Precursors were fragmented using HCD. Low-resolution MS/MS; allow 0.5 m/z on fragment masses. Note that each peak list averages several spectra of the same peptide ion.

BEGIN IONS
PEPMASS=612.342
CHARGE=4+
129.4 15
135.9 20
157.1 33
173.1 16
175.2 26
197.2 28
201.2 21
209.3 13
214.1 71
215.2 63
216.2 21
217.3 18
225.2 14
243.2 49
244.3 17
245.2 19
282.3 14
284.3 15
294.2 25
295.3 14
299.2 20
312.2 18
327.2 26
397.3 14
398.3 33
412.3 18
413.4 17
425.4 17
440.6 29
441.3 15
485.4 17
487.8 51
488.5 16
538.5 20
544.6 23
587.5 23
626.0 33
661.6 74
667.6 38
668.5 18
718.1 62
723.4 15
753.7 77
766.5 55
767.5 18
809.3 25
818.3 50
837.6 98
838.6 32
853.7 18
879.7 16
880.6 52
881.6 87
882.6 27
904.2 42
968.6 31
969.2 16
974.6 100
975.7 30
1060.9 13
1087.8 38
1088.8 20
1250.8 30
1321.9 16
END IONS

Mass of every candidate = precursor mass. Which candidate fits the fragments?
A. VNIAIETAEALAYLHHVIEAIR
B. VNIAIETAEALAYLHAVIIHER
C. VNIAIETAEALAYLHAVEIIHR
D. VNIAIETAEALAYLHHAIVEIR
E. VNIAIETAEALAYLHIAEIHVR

C fits best. The matched b and y ions number 23 for A, 23 for B, 26 for C, 22 for D and 21 for E.

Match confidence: 0.99
Peaks accounted for: 974.6 y8, 837.6 y7, 881.6 b17-H2O²⁺, 753.7 y13²⁺, 661.6 y11²⁺, 214.1 b2, 718.1 y12²⁺, 766.5 y6, 487.8 y8²⁺, 818.3 y14²⁺, 904.2 y16²⁺, 667.6 y5, 1087.8 y9, 398.3 b4, 157.1 y1-H2O, 626.0 y10²⁺, 838.6 y7 isotope, 968.6 y17²⁺, 1250.8 y10, 975.7 y8 isotope, 197.2 b2-NH3, 175.2 y1, 327.2 b3, 294.2 y2-H2O, 544.6 y9²⁺, 1088.8 y9 isotope, 538.5 y4, 299.2 a3, 767.5 y6 isotope, 668.5 y5 isotope, 853.7 y15²⁺, 312.2 y2, 425.4 y3, 1321.9 y11, 723.4 b7-H2O, 1060.9 y19²⁺